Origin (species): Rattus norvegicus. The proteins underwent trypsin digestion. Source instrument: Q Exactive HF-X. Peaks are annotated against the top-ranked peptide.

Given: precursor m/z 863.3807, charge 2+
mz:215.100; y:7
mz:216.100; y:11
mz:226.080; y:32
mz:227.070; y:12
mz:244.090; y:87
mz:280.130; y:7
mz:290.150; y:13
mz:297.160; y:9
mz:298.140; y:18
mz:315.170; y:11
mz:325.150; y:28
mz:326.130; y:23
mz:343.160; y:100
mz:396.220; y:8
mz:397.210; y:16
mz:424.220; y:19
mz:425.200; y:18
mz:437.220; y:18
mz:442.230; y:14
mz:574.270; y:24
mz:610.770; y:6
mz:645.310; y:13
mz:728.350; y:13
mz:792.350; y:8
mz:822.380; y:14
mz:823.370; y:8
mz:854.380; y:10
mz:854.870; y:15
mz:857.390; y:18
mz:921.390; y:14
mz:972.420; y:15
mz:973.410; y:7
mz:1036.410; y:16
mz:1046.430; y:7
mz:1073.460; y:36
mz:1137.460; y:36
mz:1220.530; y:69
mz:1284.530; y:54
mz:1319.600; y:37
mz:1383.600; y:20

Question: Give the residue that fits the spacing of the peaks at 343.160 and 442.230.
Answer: The match is valine (V): gap 99.070, residue mass 99.068.

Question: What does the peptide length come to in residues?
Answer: Number of residues: 14.

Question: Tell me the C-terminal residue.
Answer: Residue: arginine (R).

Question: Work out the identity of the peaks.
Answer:
  290.150 y(2) +DR
  437.220 y(3) +F
  574.270 y(4) +H
  645.310 y(5) +A
  792.350 y(6) +M(+15.99)
  921.390 y(7) +E
  1036.410 y(8) +D
  1137.460 y(9) +T
  1284.530 y(10) +F
  1383.600 y(11) +V
  244.090 b(2) +QD
  343.160 b(3) +V
  442.230 b(4) +V
  728.350 y(6)-CH4SO
  857.390 y(7)-CH4SO
  972.420 y(8)-CH4SO
  1073.460 y(9)-CH4SO
  1220.530 y(10)-CH4SO
  1319.600 y(11)-CH4SO
  226.080 b(2)-H2O
  227.070 b(2)-NH3
  325.150 b(3)-H2O
  326.130 b(3)-NH3
  424.220 b(4)-H2O
  425.200 b(4)-NH3
  216.100 a(2)
  315.170 a(3)
  854.380 precursor-H2O^2
  854.870 precursor-NH3^2

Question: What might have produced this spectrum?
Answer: {"QDVVFTDEM(+15.99)AHFDR": "99%"}

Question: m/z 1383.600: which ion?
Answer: The annotation at m/z 1383.600 is y(11), which stands for the last 11 residues (VFTDEMAHFDR), charge 1+.

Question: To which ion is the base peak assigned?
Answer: m/z 343.160 is assigned as b(3), that is, the first 3 residues (QDV), charge 1+.

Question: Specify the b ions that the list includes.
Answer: b2, b3 and b4.